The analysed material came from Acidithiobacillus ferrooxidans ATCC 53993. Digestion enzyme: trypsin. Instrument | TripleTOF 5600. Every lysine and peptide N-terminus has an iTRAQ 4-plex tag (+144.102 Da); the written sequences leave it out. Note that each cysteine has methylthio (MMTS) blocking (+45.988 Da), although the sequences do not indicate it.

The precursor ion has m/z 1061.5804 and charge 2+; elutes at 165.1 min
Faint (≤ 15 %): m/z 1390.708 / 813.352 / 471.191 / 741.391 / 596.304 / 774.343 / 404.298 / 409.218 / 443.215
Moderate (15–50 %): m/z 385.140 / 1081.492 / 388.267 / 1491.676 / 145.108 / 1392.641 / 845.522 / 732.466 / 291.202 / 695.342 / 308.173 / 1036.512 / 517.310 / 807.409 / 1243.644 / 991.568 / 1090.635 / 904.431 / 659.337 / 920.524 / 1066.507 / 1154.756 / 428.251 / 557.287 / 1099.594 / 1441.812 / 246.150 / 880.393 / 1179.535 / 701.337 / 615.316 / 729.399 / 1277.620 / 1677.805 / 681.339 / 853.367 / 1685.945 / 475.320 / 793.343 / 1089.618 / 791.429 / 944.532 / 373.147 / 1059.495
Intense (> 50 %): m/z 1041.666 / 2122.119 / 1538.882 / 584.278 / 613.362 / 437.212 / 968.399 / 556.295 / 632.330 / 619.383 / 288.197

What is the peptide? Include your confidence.
YEFPGDDIPVIIGSALK
Probability: 99%

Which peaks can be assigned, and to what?
145.11: tag ion
308.17: b1
404.30: y2
409.22: a2
437.21: b2
556.30: a3
584.28: b3
619.38: y5
681.34: b4
732.47: y6
853.37: b6
968.40: b7
1041.67: y9
1081.49: b8
1154.76: y10
1277.62: b10
1390.71: b11
1441.81: y13
1538.88: y14
1685.95: y15